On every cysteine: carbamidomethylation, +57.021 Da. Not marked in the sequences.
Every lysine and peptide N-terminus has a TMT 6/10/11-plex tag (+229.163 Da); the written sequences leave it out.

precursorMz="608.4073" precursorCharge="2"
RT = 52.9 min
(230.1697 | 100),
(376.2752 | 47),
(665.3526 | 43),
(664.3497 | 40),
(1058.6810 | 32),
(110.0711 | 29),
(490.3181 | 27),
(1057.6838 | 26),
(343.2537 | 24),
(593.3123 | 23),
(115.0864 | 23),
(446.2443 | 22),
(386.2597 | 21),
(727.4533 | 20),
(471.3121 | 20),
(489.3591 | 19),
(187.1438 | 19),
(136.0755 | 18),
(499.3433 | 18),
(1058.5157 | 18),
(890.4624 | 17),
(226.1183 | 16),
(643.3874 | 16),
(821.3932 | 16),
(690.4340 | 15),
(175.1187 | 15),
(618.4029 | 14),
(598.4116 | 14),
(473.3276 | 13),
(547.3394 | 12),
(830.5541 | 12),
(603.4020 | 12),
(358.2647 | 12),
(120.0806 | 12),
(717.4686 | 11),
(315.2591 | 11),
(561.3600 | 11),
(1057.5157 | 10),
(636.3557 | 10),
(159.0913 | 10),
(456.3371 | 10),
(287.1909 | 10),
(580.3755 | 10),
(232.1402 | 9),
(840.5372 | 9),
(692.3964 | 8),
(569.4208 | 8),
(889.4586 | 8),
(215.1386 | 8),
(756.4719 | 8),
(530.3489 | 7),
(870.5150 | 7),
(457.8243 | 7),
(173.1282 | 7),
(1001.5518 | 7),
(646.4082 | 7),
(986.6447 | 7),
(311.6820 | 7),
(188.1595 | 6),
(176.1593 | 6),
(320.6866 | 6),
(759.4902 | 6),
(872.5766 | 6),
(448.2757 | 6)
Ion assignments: 376.2752 = y1, 489.3591 = y2, 618.4029 = y3, 717.4686 = y4, 830.5541 = y5, 287.1909 = b1, 386.2597 = b2, 499.3433 = b3, 598.4116 = b4, 727.4533 = b5, 840.5372 = b6, 358.2647 = a2, 230.1697 = cleaved tag
Rank 1: GVLVELK
How sure: 0.99
Mods: only the fixed ones
Chemical formula: C51[13C]8H104N10[15N]2O14
Monoisotopic mass: 1214.8004 Da
Matched intensity: 30%
Taxon: Mus musculus
Order taken from the database: none
Probable co-eluting peptide: TDFAPQLQSLNK [z=3] - 446.2443 = b2, 490.3181 = y2, 593.3123 = b3, 603.4020 = y3, 664.3497 = b4, 690.4340 = y4, 889.4586 = b6

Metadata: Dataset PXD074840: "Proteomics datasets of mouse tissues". Derived from Mus musculus. Sample details: strain: C57BL/6N; sex: male and female mixed in TMT set. The protein sample was treated with trypsin for digestion. Mass spectrometer Orbitrap Exploris 240, fragmentation HCD.